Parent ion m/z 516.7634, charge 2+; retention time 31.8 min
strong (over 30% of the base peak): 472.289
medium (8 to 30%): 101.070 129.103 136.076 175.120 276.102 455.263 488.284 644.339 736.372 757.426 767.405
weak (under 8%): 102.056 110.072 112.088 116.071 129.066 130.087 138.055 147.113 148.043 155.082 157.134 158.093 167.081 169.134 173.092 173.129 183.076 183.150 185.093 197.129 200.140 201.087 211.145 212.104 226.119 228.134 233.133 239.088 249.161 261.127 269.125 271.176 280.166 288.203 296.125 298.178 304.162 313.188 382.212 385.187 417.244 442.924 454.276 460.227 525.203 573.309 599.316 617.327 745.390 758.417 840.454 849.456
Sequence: GAM[+15.9949]LGDPSIR (99%)
Error: +5.1 ppm
Cleavages seen: 6 of 9
Protein match: SPFH domain-containing protein (HMPREF9195_02068, A0AA87NQ55)
Neutral mass: 1031.512 Da
Peak annotations: 101.070 -> a2, 112.088 -> imm. R-NH3, 129.066 -> b2, 158.093 -> y1-NH3, 175.120 -> y1, 212.104 -> b3-CH4SO, 233.133 -> M[+15.9949]L-CO internal, 261.127 -> M[+15.9949]L internal, 271.176 -> y2-NH3, 276.102 -> b3, 288.203 -> y2, 382.212 -> b5-CH4SO, 454.276 -> y4-H2O, 455.263 -> y4-NH3, 472.289 -> y4, 644.339 -> y6, 757.426 -> y7
Probably mixed in: SPLYINNGR (2+, m/z 517.28): 185.093 -> b2, 298.178 -> b3, 460.227 -> y4, 573.309 -> y5, 736.372 -> y6, 849.456 -> y7

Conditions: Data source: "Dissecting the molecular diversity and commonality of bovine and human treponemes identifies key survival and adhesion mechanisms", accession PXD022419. Experimental condition: organism: Treponema sp. T19; material: cell pellet. Peptides were produced with trypsin as the protease. The mass spectrometer used for acquisition was Q Exactive.